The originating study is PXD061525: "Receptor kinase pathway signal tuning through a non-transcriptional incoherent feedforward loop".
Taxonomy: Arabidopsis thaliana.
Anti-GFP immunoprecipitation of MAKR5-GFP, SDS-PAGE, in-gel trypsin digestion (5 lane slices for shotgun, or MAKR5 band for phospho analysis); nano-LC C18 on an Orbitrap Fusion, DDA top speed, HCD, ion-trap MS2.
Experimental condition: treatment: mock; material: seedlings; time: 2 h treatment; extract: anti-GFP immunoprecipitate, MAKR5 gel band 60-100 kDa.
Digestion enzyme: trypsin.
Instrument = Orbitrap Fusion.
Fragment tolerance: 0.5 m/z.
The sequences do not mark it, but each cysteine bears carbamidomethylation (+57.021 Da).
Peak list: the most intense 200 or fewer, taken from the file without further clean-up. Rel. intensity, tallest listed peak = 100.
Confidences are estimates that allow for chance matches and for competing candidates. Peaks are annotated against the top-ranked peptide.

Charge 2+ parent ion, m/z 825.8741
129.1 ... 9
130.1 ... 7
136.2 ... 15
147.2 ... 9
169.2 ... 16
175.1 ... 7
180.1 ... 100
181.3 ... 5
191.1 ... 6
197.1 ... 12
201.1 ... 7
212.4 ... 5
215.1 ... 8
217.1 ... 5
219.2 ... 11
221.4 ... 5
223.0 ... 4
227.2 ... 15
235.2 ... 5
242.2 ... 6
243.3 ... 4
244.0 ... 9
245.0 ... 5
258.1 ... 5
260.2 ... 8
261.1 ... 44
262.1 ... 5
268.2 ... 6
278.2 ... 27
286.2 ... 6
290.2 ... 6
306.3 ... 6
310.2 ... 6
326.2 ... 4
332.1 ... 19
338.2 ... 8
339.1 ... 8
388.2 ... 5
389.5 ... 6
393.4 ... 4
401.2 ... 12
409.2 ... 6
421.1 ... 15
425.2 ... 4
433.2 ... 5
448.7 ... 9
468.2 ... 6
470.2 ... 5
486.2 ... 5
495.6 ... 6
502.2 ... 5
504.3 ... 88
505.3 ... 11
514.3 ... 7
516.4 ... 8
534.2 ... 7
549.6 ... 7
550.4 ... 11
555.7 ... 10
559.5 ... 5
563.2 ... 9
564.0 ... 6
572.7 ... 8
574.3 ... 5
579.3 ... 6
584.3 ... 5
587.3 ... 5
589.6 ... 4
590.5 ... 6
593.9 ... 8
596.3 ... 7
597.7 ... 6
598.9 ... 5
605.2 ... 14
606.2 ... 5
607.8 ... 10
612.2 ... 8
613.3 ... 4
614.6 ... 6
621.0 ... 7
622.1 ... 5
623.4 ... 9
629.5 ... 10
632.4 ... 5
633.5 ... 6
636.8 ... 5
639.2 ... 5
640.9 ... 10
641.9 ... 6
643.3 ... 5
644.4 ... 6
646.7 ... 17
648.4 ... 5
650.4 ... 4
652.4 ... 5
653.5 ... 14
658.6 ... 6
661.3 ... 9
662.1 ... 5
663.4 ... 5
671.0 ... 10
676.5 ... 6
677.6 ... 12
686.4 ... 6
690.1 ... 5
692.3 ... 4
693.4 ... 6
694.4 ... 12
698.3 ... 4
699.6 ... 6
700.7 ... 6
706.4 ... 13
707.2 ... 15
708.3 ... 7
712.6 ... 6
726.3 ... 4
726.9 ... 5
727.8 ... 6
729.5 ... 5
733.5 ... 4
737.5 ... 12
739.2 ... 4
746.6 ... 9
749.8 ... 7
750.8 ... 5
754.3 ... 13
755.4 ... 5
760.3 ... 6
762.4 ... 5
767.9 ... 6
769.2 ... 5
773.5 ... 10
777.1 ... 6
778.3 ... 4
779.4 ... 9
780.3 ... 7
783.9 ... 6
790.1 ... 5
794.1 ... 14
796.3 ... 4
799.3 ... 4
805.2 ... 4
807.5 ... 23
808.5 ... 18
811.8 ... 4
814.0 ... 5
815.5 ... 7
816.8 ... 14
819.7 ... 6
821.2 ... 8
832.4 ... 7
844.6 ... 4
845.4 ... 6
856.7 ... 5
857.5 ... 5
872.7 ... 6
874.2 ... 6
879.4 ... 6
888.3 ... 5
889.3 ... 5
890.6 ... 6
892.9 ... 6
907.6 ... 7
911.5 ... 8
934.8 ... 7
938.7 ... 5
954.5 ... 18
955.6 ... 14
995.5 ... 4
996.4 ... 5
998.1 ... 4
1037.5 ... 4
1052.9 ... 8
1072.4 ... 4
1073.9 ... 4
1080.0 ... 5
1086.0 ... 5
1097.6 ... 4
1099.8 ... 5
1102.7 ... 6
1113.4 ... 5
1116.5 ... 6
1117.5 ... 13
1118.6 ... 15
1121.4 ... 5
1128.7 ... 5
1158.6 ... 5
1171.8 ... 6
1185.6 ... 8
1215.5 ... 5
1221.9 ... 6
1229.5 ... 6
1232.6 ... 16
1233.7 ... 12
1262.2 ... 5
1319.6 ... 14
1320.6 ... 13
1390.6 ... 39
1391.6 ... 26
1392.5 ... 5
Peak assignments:
- 129.1: y_1-18
- 136.2: imm Y
- 147.2: y_1
- 260.2: y_2-18
- 261.1: b_2
- 278.2: y_2
- 332.1: b_3
- 401.2: b_4-18
- 504.3: y_4
- 505.3: y_4 13C
- 534.2: b_5
- 587.3: y_5-18
- 605.2: y_5
- 606.2: y_5 13C
- 706.4: y_6
- 807.5: y_7
- 816.8: precursor-18(2+)
- 954.5: y_8
- 1117.5: y_9
- 1215.5: y_10-17
- 1232.6: y_10
- 1233.7: y_10 13C
- 1319.6: y_11
- 1320.6: y_11 13C
- 1390.6: y_12
- 1391.6: y_12 13C
Best candidate: IM[Oxidation]ASDYFTTTPEMK
P(correct): 99%
Modifications: oxidation on M2
Calculated mass: 1649.7317 Da
Explained intensity: 28%
Backbone bonds with an ion: 11 of 13
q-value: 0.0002
Measured neutral mass: 1649.734 Da